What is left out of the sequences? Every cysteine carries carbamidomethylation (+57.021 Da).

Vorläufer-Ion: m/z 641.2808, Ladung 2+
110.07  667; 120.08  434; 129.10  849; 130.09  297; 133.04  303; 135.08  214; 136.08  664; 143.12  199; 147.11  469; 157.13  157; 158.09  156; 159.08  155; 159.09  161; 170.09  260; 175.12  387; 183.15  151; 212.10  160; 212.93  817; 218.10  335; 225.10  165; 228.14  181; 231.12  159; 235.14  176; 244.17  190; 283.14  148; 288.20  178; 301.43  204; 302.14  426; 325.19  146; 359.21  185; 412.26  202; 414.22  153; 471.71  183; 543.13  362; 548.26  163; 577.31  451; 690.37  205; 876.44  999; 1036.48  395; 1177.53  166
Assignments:
y1 +R	175.12
y3 +SP	359.21
y7	876.44
y8 +C	1036.48
y1-NH3	158.09
a2	218.10
immonium F	120.08
immonium C(cam)	133.04
Sequence: NMCPCFLSPR
Certainty: fairly confident
Formula: C53H84N16O15S3; Calculated mass: 1280.5464 Da; Order not fixed by the main ion series: N1-M2, P4-L7, S8-P9

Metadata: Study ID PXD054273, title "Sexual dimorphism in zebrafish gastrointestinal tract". This sample is of Danio rerio origin. Recorded for this sample: material: gastrointestinal tract. The protease here was trypsin. Data were collected with HCD fragmentation on Q Exactive HF.